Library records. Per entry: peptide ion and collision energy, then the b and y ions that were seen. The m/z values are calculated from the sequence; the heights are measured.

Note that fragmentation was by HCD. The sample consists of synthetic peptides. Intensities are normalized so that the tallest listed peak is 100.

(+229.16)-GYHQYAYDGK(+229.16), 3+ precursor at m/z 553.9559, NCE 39
287.192	6	b1
294.161	16	b3 2+
358.190	100	b4 2+
376.276	7	y1
433.297	63	y2
439.722	19	b5 2+
450.255	34	b2
475.240	9	b6 2+
548.324	38	y3
587.314	62	b3
711.387	37	y4
715.372	11	b4
782.425	27	y5
945.488	9	y6

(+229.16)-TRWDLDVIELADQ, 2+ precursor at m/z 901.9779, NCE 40
147.076	4	y1
262.103	2	y2
487.319	3	b2
508.772	100	b6 2+
558.306	22	b7 2+
614.848	17	b8 2+
679.369	25	b9 2+
735.911	4	b10 2+
788.425	10	b4
828.943	2	b12 2+
1015.531	2	y9
1016.536	33	b6
1115.605	10	b7
1228.689	2	b8
1357.731	7	b9

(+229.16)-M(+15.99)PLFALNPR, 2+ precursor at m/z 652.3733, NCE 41
175.119	21	y1
272.172	36	y2
377.206	18	b1
386.215	8	y3
464.274	3	y8 2+
499.299	8	y4
570.336	10	y5
587.342	8	b3
717.404	22	y6
734.411	9	b4
805.448	8	b5
830.488	9	y7
927.541	100	y8

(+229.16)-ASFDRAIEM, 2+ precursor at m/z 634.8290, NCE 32
150.058	19	y1
279.101	6	y2
301.207	16	b1
388.239	7	b2
403.722	29	b5 2+
439.240	13	b6 2+
495.782	18	b7 2+
535.308	8	b3
560.303	100	b8 2+
619.323	56	y5
650.335	61	b4
734.350	5	y6
881.419	5	y7
968.451	36	y8
990.557	6	b7

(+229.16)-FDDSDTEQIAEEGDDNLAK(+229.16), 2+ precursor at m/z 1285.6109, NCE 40
376.276	88	y1
377.239	18	b1
447.313	59	y2
492.266	58	b2
560.397	23	y3
607.292	97	b3
674.440	54	y4
694.325	15	b4
789.467	24	y5
809.352	100	b5
904.494	6	y6
910.399	21	b6
961.515	24	y7
1039.442	49	b7
1090.558	15	y8
1167.500	74	b8
1219.600	11	y9
1280.584	24	b9
1290.637	22	y10
1351.621	15	b10
1403.722	5	y11
1480.664	11	b11

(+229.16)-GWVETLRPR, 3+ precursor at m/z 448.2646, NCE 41
175.119	34	y1
271.182	5	y4 2+
272.172	48	y2
287.192	48	b1
321.706	17	y5 2+
428.273	3	y3
435.761	8	y7 2+
473.271	100	b2
528.801	5	y8 2+
536.311	1	b7 2+
541.357	4	y4
572.339	37	b3
642.405	7	y5
701.382	22	b4
771.447	11	y6
802.430	5	b5
870.516	7	y7

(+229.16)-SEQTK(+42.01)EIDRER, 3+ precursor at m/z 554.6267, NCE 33
175.119	48	y1
230.635	100	y3 2+
288.148	2	y4 2+
304.162	7	y2
317.202	3	b1
344.690	12	y5 2+
409.212	2	y6 2+
446.245	14	b2
460.263	6	y3
487.753	2	b6 2+
494.265	2	y7 2+
544.788	1	y8 2+
574.303	13	b3
608.818	2	y9 2+
673.339	3	y10 2+
675.351	14	b4
679.859	2	b9 2+
744.381	5	b10 2+
845.457	2	b5
974.499	3	b6
1088.569	1	y8
1202.610	4	b8